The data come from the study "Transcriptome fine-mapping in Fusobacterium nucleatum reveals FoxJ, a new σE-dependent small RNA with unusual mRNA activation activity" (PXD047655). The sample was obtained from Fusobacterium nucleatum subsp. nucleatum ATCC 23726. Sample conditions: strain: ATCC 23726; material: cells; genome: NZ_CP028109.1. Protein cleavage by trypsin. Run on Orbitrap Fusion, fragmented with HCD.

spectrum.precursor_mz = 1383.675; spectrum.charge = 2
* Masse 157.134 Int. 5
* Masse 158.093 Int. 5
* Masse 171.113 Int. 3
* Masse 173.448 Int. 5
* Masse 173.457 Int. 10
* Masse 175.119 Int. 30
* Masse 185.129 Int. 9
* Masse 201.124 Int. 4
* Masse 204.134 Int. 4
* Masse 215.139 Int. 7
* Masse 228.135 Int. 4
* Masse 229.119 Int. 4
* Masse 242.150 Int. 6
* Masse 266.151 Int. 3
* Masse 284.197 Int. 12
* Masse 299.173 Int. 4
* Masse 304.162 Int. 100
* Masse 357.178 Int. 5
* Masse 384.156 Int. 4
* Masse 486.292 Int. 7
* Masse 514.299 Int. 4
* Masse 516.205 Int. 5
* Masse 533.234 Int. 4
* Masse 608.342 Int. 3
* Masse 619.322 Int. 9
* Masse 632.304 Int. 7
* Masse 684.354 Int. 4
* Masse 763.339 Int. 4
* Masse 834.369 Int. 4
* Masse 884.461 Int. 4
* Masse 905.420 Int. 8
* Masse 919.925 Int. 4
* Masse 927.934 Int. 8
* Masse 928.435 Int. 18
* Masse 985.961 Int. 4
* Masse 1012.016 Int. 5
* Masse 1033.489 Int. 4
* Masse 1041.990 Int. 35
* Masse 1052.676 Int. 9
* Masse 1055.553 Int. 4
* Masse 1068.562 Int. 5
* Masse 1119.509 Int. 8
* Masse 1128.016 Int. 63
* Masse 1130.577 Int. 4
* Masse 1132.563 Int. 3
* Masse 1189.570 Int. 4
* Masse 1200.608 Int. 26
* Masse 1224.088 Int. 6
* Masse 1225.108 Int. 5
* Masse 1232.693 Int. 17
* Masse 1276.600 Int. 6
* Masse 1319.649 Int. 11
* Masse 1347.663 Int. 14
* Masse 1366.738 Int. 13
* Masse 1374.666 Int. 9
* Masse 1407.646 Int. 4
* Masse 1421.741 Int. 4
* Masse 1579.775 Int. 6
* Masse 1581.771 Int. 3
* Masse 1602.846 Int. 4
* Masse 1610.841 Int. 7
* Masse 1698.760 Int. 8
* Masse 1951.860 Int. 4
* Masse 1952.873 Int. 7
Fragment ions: y1 +R = 175.119 | y2 +E = 304.162 | y4 +ND = 533.234 | y5 +V = 632.304 | y6 +M = 763.339 | y7 +A = 834.369 | y8 +A = 905.420 | y11 +GQV = 1189.570 | y12 +S = 1276.600 | y13 +M = 1407.646 | y16 +GSF = 1698.760 | y17++ +R = 927.934 | y19++ +VE = 1041.990 | y21++ +GD = 1128.016 | b2 +LA = 185.129 | b3 +V = 284.197 | b7 = 684.354 | b10 +VER = 1068.562 | y1-NH3 = 158.093 | y4-NH3 = 516.205 | y19-NH3++ = 1033.489 | y21-NH3++ = 1119.509 | a2 = 157.134 | parent-H2O++ = 1374.666 | int(AV) = 171.113 | int(ID-CO) = 201.124 | int(QV) = 228.135 | int(ID) = 229.119 | int(VAA) = 242.150 | int(QVA) = 299.173
Interpretation: LAVIDGDVERGSFMSGQVAAMVNDER
Confidence: probable
Alternatives: none found
PTMs: none
Theoretical neutral mass: 2765.3113 Da
Bonds covered: 16 of 25
Protein's organism: Fusobacterium nucleatum
Order not fixed by the main ion series: L1-A2, I4-D5, G6-D7, V8-E9, G11-F13, G16-V18, N23-D24